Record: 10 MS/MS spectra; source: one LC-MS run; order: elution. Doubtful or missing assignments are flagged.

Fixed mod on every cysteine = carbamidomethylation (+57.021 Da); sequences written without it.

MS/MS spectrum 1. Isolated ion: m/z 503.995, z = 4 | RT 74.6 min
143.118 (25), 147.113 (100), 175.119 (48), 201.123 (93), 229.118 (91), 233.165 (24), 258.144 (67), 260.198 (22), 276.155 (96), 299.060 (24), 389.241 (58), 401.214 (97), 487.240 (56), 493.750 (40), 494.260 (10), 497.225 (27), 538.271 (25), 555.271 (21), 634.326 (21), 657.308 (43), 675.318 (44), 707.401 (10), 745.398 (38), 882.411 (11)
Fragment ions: 175.119 -> y1; 401.214 -> y3; 487.240 -> b4; 497.225 -> y8-NH3²⁺; 538.271 -> y4; 555.271 -> y9²⁺; 657.308 -> b6-H2O; 675.318 -> b6; 882.411 -> y7
Proposed sequence: RGWSTSVEVQNTEHPER via the M+1 peak
Confidence: very likely
Other candidates: none close
Organism: Pseudomonas putida; Measured neutral mass: 2011.951 Da (M+1 peak)

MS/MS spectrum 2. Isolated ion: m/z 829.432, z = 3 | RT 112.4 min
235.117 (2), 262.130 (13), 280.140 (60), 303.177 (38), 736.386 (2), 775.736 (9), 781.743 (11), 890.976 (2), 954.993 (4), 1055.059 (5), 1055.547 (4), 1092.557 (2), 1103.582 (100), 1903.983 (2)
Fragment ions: 235.117 -> HP internal; 262.130 -> b3-H2O; 280.140 -> b3; 303.177 -> y2; 781.743 -> y22³⁺; 890.976 -> y17²⁺; 954.993 -> y18²⁺; 1055.059 -> y20²⁺; 1103.582 -> y21²⁺
Proposed sequence: AAHPSLQLVTPGIRPAGSAQDDQR via the M+1 peak
Confidence: toss-up
Other candidates: none close
Measured neutral mass: 2485.274 Da (M+1 peak)

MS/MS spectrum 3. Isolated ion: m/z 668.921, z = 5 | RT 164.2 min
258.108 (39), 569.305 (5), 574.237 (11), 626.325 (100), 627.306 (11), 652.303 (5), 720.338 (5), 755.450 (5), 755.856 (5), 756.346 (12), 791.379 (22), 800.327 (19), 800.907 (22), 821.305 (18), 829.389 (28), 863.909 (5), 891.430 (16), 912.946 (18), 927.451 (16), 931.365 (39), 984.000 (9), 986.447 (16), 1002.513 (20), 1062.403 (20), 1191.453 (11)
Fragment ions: 627.306 -> y10²⁺; 720.338 -> y11²⁺; 755.856 -> y12²⁺; 791.379 -> y13²⁺; 821.305 -> b7; 891.430 -> y15²⁺
Proposed sequence: TYHGCAMPVQTQLASIAAWQDEAHVRENR via the M+1 peak
Confidence: toss-up
Other candidates: none close
Measured neutral mass: 3339.569 Da (M+1 peak)

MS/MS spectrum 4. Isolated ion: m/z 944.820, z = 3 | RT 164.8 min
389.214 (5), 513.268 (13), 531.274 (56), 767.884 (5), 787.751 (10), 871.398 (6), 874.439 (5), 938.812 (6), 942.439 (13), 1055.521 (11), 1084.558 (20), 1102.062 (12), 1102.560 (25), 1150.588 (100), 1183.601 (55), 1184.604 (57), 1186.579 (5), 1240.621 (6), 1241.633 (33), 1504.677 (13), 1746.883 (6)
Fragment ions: 389.214 -> y3; 513.268 -> b5-H2O; 531.274 -> b5; 767.884 -> b14²⁺; 1084.558 -> b10; 1102.062 -> y19²⁺; 1102.560 -> y19²⁺+i; 1150.588 -> y20²⁺; 1183.601 -> y10; 1184.604 -> y10+i; 1746.883 -> y15
Proposed sequence: KAETTPPPVYPESHLSFLANVYNQK via the M+2 peak
Confidence: very likely
Other candidates: none close
Organism: Pseudomonas putida; Measured neutral mass: 2831.438 Da (M+2 peak)

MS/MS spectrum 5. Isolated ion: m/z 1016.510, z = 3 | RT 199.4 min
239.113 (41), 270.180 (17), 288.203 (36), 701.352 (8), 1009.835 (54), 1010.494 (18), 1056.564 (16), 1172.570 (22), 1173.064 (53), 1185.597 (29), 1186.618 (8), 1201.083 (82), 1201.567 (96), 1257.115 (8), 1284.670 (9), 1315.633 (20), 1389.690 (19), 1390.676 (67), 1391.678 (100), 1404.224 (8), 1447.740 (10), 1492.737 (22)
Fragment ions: 239.113 -> b2; 288.203 -> y2; 701.352 -> y6; 1009.835 -> precursor-NH3³⁺; 1056.564 -> y9; 1172.570 -> b21²⁺; 1173.064 -> b21²⁺+i; 1185.597 -> y10; 1284.670 -> y11
Proposed sequence: HTSFSAVFVSPEIDDKVEIEINPSDLR via the M+3 peak
Confidence: toss-up
Other candidates: none close
Measured neutral mass: 3046.508 Da (M+3 peak)

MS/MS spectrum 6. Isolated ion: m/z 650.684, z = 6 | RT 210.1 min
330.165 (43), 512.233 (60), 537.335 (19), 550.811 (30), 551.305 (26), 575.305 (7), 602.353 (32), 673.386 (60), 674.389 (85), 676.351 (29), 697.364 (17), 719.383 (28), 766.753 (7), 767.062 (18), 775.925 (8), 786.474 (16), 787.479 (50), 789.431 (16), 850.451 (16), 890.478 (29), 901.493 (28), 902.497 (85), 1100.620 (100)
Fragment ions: 330.165 -> y6-NH3²⁺; 550.811 -> y10²⁺; 575.305 -> y5; 676.351 -> y6; 789.431 -> y7; 890.478 -> y8; 1100.620 -> y10
Proposed sequence: AVTLDPNGLHVMLMGLHNQVKEGDKVPLTLTIEDAK via the M+2 peak
Confidence: toss-up
Other candidates: AVTLDPN[Deamidated]GLHVMLMGLHNQVKEGDKVPLTLTIEDAK via the M+1 peak (long shot)
The 1 Da shift has two readings: isotope or deamidation.
Measured neutral mass: 3898.060 Da (M+2 peak)

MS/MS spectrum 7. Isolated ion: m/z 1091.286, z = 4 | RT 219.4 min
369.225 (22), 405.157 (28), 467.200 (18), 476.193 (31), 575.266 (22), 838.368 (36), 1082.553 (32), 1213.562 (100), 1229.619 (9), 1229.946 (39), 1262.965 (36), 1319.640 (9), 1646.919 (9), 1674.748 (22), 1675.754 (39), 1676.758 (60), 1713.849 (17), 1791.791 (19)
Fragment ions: 369.225 -> y3; 405.157 -> b3; 476.193 -> b4; 575.266 -> b5; 1229.946 -> y34³⁺; 1262.965 -> y35³⁺; 1319.640 -> y37³⁺; 1646.919 -> y15; 1675.754 -> b31-NH3²⁺
Proposed sequence: CPFAVVGEATEEQHLTVSDSHFGN[Deamidated]TPVDMPLDVLLGKPPR via the M+1 peak
Confidence: long shot
Other candidates: CPFAVVGEATEEQHLTVSDSHFGNTPVDMPLDVLLGKPPR via the M+2 peak (long shot); CPFAVVGEATEEQ[Deamidated]HLTVSDSHFGNTPVDMPLDVLLGKPPR via the M+1 peak (long shot)
The 1 Da shift has two readings: isotope or deamidation.
Measured neutral mass: 4361.115 Da (M+1 peak)

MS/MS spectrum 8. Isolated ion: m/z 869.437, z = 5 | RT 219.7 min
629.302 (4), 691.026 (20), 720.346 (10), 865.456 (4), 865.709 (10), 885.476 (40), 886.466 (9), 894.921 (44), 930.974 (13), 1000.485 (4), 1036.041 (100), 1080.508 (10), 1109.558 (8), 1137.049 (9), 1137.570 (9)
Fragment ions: 629.302 -> b16³⁺; 691.026 -> y18³⁺; 720.346 -> b18³⁺; 894.921 -> b15²⁺; 930.974 -> y16²⁺; 1036.041 -> y18²⁺
Proposed sequence: LRPHNQAHCKDCSLAPLCLPLSLNLEDMDALDEIVKR via the M+1 peak
Confidence: toss-up
Other candidates: none close
Measured neutral mass: 4342.149 Da (M+1 peak)

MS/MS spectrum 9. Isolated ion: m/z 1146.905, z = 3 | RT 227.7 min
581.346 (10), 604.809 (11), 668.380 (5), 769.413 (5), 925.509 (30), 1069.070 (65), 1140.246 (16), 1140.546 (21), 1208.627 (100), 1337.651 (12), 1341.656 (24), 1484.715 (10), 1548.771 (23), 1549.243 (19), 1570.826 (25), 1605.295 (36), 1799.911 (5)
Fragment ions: 581.346 -> y5; 604.809 -> y12²⁺; 668.380 -> y6; 769.413 -> y7; 925.509 -> y9; 1140.246 -> precursor-H2O³⁺; 1140.546 -> precursor-NH3³⁺; 1208.627 -> y12; 1337.651 -> y13; 1341.656 -> y24²⁺; 1484.715 -> y14; 1605.295 -> y29²⁺
Proposed sequence: QVIGDEISDDYIKSFLEFEPADGVTSPSLHK via the M+2 peak
Confidence: very likely
Other candidates: none close
Organism: Pseudomonas putida; Measured neutral mass: 3437.693 Da (M+2 peak)

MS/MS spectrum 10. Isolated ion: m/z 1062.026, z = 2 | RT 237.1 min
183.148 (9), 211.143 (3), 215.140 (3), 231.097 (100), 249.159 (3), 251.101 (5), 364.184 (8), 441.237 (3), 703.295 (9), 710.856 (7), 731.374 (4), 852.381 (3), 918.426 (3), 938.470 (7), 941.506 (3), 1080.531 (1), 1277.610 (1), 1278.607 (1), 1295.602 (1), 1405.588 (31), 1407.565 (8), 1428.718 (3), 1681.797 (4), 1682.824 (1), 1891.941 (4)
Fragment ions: 183.148 -> LP-CO internal; 211.143 -> LP internal; 231.097 -> y2; 251.101 -> b2; 364.184 -> b3; 441.237 -> y4; 852.381 -> b7; 1277.610 -> b11-H2O; 1278.607 -> b11-NH3; 1295.602 -> b11; 1681.797 -> b14; 1891.941 -> b16
Proposed sequence: SYIVMEEVKESLCLPIPD via the M+1 peak
Confidence: very likely
Other candidates: none close
Organism: Pseudomonas putida; Measured neutral mass: 2122.037 Da (M+1 peak)

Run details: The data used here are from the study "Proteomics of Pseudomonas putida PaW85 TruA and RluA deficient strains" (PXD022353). Material from Pseudomonas putida KT2440 was analysed. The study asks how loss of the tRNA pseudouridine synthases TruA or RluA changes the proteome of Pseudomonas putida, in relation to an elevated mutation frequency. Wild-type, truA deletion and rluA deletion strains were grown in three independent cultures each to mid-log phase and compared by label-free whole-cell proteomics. Experimental condition: strain: PaW85 (KT2440 isogenic); material: whole cells; genotype: wild type; medium: M9 glucose + casamino acids; time: mid-log phase. Protease used: trypsin. The instrument was LTQ Orbitrap XL.